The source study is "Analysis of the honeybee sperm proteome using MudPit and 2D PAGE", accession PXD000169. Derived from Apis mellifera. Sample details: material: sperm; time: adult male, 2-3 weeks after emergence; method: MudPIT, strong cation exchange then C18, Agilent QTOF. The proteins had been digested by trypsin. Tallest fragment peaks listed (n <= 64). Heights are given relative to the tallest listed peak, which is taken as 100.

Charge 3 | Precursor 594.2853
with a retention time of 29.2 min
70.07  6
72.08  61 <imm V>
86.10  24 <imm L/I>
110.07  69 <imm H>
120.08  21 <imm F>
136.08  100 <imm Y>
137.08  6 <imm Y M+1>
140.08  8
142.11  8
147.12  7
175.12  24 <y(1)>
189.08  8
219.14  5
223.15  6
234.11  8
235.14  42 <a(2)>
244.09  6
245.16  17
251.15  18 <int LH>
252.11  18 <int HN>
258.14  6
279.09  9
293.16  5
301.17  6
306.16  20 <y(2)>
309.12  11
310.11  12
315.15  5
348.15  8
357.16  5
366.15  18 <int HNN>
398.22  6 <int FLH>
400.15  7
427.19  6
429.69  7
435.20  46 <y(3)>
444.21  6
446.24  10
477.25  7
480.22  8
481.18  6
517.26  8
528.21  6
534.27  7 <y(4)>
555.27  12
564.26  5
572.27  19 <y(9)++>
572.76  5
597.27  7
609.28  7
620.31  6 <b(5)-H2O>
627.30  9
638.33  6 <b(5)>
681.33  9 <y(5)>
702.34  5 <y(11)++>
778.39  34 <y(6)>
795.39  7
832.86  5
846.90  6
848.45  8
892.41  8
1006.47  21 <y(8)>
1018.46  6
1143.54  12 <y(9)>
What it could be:
* VYDFLHNNPFVEMR (secure, 99%)
Calculated mass: 1779.8403 Da
Precursor mass error: -3.5 ppm
Matched intensity: 66%
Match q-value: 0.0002
From protein: Uncharacterized protein LOC409179 (409179, A0A7M7R3E7)
Organism: Apis mellifera
Neutral mass: 1779.834 Da